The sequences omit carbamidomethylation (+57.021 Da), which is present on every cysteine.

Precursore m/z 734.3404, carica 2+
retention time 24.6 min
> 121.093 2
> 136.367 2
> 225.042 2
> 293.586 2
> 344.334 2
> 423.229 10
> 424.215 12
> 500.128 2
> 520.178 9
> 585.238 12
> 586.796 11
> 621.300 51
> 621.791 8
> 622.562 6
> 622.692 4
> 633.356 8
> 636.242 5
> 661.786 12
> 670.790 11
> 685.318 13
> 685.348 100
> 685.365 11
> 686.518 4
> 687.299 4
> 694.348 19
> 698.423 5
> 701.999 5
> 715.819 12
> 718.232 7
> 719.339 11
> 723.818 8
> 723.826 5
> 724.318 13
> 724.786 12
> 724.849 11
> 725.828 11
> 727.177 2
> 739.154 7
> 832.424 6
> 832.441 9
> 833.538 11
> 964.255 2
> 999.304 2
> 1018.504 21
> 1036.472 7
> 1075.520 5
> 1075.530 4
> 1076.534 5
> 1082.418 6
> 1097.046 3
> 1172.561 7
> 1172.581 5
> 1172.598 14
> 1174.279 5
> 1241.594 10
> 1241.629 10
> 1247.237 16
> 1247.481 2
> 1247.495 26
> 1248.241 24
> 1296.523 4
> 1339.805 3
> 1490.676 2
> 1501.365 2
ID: KS[+79.9663]PGADVTCSLPR
Assignment confidence: 99%
Alternative assignments: -
Molecular formula: C57H99N18O23PS | Mass error: +5.0 ppm | Matched intensity: 37% | Cleavages seen: 4 of 12 | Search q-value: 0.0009 | Protein match: Autophagy-related protein 2 homolog B (ATG2B, Q96BY7) | Position in protein: 1742-1754 | Order taken from the database: K1-S2, A5-D6, V7-R13
Ion assignments:
> 121.093 2 (unknown)
> 136.367 2 (unknown)
> 225.042 2 (unknown)
> 293.586 2 (unknown)
> 344.334 2 (unknown)
> 423.229 10 (unknown)
> 424.215 12 (unknown)
> 500.128 2 (unknown)
> 520.178 9 (unknown)
> 585.238 12 (unknown)
> 586.796 11 (y11^2)
> 621.300 51 (y12-H3PO4^2)
> 621.791 8 (unknown)
> 622.562 6 (unknown)
> 622.692 4 (unknown)
> 633.356 8 (unknown)
> 636.242 5 (b6)
> 661.786 12 (y12-NH3^2)
> 670.790 11 (unknown)
> 685.318 13 (unknown)
> 685.348 100 (precursor-H3PO4^2)
> 685.365 11 (unknown)
> 686.518 4 (unknown)
> 687.299 4 (unknown)
> 694.348 19 (unknown)
> 698.423 5 (unknown)
> 701.999 5 (unknown)
> 715.819 12 (unknown)
> 718.232 7 (unknown)
> 719.339 11 (unknown)
> 723.818 8 (unknown)
> 723.826 5 (unknown)
> 724.318 13 (unknown)
> 724.786 12 (unknown)
> 724.849 11 (unknown)
> 725.828 11 (precursor-NH3^2)
> 727.177 2 (unknown)
> 739.154 7 (unknown)
> 832.424 6 (unknown)
> 832.441 9 (y7)
> 833.538 11 (unknown)
> 964.255 2 (unknown)
> 999.304 2 (unknown)
> 1018.504 21 (y9)
> 1036.472 7 (unknown)
> 1075.520 5 (y10)
> 1075.530 4 (unknown)
> 1076.534 5 (unknown)
> 1082.418 6 (unknown)
> 1097.046 3 (unknown)
> 1172.561 7 (unknown)
> 1172.581 5 (y11)
> 1172.598 14 (unknown)
> 1174.279 5 (unknown)
> 1241.594 10 (y12-H3PO4)
> 1241.629 10 (unknown)
> 1247.237 16 (unknown)
> 1247.481 2 (unknown)
> 1247.495 26 (unknown)
> 1248.241 24 (unknown)
> 1296.523 4 (unknown)
> 1339.805 3 (unknown)
> 1490.676 2 (unknown)
> 1501.365 2 (unknown)

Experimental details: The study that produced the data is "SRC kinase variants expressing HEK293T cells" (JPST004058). Sample origin: Homo sapiens. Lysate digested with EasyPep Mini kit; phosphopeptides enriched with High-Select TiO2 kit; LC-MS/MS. Sample conditions: strain: HEK293T; material: cell lysate; extract: TiO2 phosphopeptide enrichment. Protease for the digest: trypsin.